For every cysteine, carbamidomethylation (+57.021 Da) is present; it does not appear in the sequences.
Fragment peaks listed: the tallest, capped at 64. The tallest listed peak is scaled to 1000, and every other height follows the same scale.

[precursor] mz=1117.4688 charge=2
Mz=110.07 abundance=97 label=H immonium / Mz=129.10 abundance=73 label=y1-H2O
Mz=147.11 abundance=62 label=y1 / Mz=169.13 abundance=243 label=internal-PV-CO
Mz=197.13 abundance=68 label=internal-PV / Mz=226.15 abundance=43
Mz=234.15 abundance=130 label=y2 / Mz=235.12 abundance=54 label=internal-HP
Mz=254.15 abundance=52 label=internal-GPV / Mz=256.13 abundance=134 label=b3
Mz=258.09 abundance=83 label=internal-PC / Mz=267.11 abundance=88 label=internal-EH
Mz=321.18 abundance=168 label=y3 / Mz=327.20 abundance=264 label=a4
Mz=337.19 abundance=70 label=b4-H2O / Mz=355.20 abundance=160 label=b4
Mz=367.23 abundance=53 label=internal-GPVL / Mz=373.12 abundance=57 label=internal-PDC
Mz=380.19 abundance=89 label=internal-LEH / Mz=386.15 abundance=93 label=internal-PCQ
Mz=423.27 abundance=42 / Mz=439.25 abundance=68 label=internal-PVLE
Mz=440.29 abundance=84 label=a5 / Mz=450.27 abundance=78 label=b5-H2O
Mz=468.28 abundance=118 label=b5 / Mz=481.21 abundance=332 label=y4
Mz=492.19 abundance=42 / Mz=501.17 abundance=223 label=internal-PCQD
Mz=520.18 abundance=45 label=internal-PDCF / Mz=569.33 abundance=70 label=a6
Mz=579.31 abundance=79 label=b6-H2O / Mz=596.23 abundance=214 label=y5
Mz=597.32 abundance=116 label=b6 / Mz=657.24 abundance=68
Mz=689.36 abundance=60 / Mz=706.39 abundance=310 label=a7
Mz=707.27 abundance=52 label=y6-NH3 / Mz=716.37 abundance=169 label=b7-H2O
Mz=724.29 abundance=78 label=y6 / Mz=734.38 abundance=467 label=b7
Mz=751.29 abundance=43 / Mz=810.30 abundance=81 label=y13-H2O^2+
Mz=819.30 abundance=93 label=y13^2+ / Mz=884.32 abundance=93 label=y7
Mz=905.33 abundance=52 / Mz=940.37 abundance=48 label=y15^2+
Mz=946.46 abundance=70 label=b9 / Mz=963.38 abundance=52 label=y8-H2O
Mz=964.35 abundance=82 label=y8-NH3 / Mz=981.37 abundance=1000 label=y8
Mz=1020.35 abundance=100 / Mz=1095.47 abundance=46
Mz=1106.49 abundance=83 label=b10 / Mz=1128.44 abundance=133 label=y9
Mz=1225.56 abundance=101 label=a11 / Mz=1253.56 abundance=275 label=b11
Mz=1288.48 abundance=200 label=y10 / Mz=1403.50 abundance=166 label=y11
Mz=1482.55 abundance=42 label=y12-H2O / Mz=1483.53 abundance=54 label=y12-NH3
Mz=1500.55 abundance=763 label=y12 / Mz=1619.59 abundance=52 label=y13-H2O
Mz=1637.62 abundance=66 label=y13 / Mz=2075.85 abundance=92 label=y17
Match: TGPVLEHPDCFPCQDCSSK, confident, 99%
PTMs: only the fixed ones
Chemical formula: C92H140N26O33S3
Calculated mass: 2232.9238 Da
Precursor mass error: -0.3 ppm
Intensity explained: 94%
Backbone bonds with an ion: 17 of 18
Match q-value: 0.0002

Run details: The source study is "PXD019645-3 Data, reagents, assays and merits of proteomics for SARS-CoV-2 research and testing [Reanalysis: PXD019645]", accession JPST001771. Sample conditions: material: cells. Digestion: trypsin. The mass spectrometer was Orbitrap Fusion Lumos.